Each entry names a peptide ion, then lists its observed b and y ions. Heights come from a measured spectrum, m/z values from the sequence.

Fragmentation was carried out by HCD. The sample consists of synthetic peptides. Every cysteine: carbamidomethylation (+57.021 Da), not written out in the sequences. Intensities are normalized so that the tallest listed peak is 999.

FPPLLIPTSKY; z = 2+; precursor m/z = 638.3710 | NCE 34
182.081 40 y1
245.128 385 b2
298.158 2 y5++
310.176 111 y2
342.181 58 b3
397.208 95 y3
455.265 58 b4
498.256 28 y4
516.310 94 y9++
564.837 543 y10++
568.349 73 b5
595.309 999 y5
681.433 64 b6
708.393 133 y6
821.477 79 y7
879.534 3 b8
934.561 44 y8
966.566 6 b9
1031.614 530 y9
1128.666 17 y10

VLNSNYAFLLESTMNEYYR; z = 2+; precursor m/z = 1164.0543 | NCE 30
175.119 177 y1
213.160 176 b2
327.203 161 b3
338.182 143 y2
414.235 31 b4
501.246 308 y3
630.288 145 y4
691.341 214 b6
744.331 233 y5
762.378 50 b7
875.372 277 y6
909.446 56 b8
976.419 229 y7
1022.531 45 b9
1063.451 999 y8
1192.494 978 y9
1305.578 967 y10
1418.662 753 y11
1565.730 582 y12
1636.768 404 y13
1799.831 117 y14

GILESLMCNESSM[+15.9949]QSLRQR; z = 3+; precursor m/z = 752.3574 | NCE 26
171.113 165 b2
175.119 57 y1
284.197 208 b3
413.239 69 b4
500.271 59 b5
554.780 19 y9++
613.356 29 b6
619.301 19 y10++
676.323 95 y11++
744.396 126 b7
756.338 457 y12++
821.858 619 y13++
878.400 270 y14++
921.916 999 y15++
986.438 686 y16++
1042.980 326 y17++

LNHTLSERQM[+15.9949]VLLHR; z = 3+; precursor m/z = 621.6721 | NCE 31
175.119 312 y1
228.134 95 b2
365.193 220 b3
466.241 75 b4
534.808 28 y8++
538.346 31 y4
599.330 74 y9++
613.801 77 b10++
642.846 263 y10++
699.388 487 y11++
749.912 999 y12++
784.450 46 y6
818.441 294 y13++
875.462 50 y14++
912.508 33 y7

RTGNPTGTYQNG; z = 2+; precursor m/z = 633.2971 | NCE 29
190.082 623 y2
314.164 105 b6++
318.141 193 y3
393.199 216 b8++
429.220 634 b4
481.204 170 y4
627.321 521 b6
684.342 335 b7
785.390 967 b8
948.453 768 b9
1076.512 999 b10